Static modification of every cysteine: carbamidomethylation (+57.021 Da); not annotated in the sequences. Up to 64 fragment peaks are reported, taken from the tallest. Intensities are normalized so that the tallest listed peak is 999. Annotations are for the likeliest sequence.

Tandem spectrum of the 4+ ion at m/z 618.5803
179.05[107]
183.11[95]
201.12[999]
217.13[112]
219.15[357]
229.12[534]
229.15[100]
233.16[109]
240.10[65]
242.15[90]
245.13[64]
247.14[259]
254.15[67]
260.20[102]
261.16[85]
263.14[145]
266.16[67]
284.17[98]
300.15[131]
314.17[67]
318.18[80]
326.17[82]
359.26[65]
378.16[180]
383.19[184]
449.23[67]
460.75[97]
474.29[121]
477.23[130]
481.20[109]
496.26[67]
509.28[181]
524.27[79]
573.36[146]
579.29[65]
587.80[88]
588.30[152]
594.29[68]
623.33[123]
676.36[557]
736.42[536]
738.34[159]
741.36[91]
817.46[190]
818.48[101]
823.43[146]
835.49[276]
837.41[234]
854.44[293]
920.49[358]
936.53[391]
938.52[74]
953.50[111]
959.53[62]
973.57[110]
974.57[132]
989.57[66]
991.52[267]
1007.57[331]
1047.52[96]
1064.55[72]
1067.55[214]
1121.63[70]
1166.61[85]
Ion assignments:
mz,ion
284.17,y2 +HK
509.28,y4 +PQ
623.33,y5 +N
837.41,y7 +VD
1064.55,y9 +QV
261.16,b2 +IF
854.44,b7
953.50,b8 +V
1067.55,b9 +N
1166.61,b10 +V
266.16,y2-H2O
1047.52,y9-NH3
524.27,y9-NH3++
587.80,y10-H2O++
588.30,y10-NH3++
233.16,a2
Ranking: {"IFIHS(fo)LDVNVIQQVVDNPQHK": 0.80}

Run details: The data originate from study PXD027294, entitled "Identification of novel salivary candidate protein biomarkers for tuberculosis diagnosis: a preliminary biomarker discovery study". Species sampled: Homo sapiens. Saliva from people presenting with symptoms suggestive of tuberculosis was profiled by label-free shotgun proteomics to find candidate diagnostic protein biomarkers. Eleven confirmed TB cases were age-matched with eleven patients with other respiratory diseases, and pooled TB and non-TB samples were also run. The sample: material: saliva. Proteolysis was carried out with trypsin. MS instrument: Q Exactive | fragmentation: HCD.